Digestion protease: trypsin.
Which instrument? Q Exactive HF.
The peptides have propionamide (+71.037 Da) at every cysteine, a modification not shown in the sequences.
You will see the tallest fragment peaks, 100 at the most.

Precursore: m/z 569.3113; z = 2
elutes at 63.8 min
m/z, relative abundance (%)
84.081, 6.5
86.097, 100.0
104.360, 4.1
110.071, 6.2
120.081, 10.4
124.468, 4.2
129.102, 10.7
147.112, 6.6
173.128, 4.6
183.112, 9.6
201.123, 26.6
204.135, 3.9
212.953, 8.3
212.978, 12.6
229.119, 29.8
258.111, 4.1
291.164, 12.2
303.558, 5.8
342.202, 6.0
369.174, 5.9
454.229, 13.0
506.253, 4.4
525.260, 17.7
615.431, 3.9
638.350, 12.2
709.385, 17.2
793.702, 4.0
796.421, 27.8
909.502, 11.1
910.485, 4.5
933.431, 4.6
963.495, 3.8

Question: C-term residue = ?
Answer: K (lysine).

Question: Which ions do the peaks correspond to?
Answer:
y1	147.112
y2	204.135
y3	291.164
y4	454.229
y5	525.260
y6	638.350
y7	709.385
y8	796.421
y9	909.502
b2	229.119
b3	342.202
y1-H2O	129.102
a2	201.123
imm(K-NH3)	84.081
imm(L/I)	86.097

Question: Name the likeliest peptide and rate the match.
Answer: LDLSALAYSGK, 99%

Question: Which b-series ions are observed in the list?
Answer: b2 and b3.

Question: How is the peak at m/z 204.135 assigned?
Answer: Ion: y2. m/z: 204.135. Corresponds to the last 2 residues (GK), charge 1+.